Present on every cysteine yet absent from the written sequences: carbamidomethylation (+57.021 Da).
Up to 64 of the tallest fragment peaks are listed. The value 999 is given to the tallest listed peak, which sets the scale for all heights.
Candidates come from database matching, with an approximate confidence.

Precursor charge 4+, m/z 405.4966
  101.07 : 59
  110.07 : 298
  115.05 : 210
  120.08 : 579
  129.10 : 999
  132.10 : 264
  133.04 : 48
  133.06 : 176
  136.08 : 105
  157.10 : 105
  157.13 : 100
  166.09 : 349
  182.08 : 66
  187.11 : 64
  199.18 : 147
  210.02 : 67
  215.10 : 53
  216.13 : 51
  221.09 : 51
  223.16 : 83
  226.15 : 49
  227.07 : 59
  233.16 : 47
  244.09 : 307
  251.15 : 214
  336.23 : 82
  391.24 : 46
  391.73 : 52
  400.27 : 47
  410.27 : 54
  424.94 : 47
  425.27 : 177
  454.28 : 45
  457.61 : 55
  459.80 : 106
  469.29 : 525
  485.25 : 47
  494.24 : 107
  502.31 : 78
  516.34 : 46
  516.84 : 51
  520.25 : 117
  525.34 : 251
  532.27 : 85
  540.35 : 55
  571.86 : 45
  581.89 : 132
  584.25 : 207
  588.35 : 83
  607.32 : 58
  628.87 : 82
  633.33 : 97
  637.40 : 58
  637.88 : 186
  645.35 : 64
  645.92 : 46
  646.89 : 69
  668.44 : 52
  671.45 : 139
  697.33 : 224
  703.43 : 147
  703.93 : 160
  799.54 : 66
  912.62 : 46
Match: GGVDQIHIKPKSKVL (0.99)
Elemental formula: C73H127N21O20 | Mass error: +0.4 ppm | Matched intensity: 33% | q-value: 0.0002 | From protein: RNA 2'-O-methyltransferase FBLL1 (FBLL1, A6NHQ2) | Protein's organism: Homo sapiens | Measured neutral mass: 1617.957 Da | Residues the ladder does not order: P10-V14
Matched peaks:
  101.07 : 59 <imm. Q>
  110.07 : 298 <imm. H>
  115.05 : 210 <b2>
  120.08 : 579 <?>
  129.10 : 999 <?>
  132.10 : 264 <y1>
  133.04 : 48 <?>
  133.06 : 176 <?>
  136.08 : 105 <?>
  157.10 : 105 <?>
  157.13 : 100 <?>
  166.09 : 349 <?>
  182.08 : 66 <?>
  187.11 : 64 <?>
  199.18 : 147 <?>
  210.02 : 67 <?>
  215.10 : 53 <?>
  216.13 : 51 <?>
  221.09 : 51 <?>
  223.16 : 83 <?>
  226.15 : 49 <?>
  227.07 : 59 <?>
  233.16 : 47 <?>
  244.09 : 307 <?>
  251.15 : 214 <?>
  336.23 : 82 <y6^2+>
  391.24 : 46 <?>
  391.73 : 52 <?>
  400.27 : 47 <y7^2+>
  410.27 : 54 <?>
  424.94 : 47 <?>
  425.27 : 177 <?>
  454.28 : 45 <?>
  457.61 : 55 <?>
  459.80 : 106 <?>
  469.29 : 525 <y12^3+>
  485.25 : 47 <?>
  494.24 : 107 <internal DQIH>
  502.31 : 78 <y13^3+>
  516.34 : 46 <y9-18^2+>
  516.84 : 51 <y9-18^2+ M+1>
  520.25 : 117 <?>
  525.34 : 251 <y9^2+>
  532.27 : 85 <?>
  540.35 : 55 <internal PKSKV>
  571.86 : 45 <?>
  581.89 : 132 <y10^2+>
  584.25 : 207 <?>
  588.35 : 83 <?>
  607.32 : 58 <?>
  628.87 : 82 <?>
  633.33 : 97 <?>
  637.40 : 58 <y11-17^2+>
  637.88 : 186 <?>
  645.35 : 64 <?>
  645.92 : 46 <y11^2+>
  646.89 : 69 <?>
  668.44 : 52 <?>
  671.45 : 139 <y6>
  697.33 : 224 <?>
  703.43 : 147 <y12^2+>
  703.93 : 160 <y12^2+ M+1>
  799.54 : 66 <y7>
  912.62 : 46 <y8>

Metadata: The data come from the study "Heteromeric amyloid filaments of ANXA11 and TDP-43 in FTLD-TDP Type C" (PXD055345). Derived from Homo sapiens. Sample details: material: prefrontal cortex, sarkosyl-insoluble filament extract; clinical group: FTLD-TDP type C; extract: sarkosyl-insoluble, chymotrypsin digest; fraction: 2. Digestion: chymotrypsin. Precursors were fragmented using HCD; instrument: Q Exactive Plus.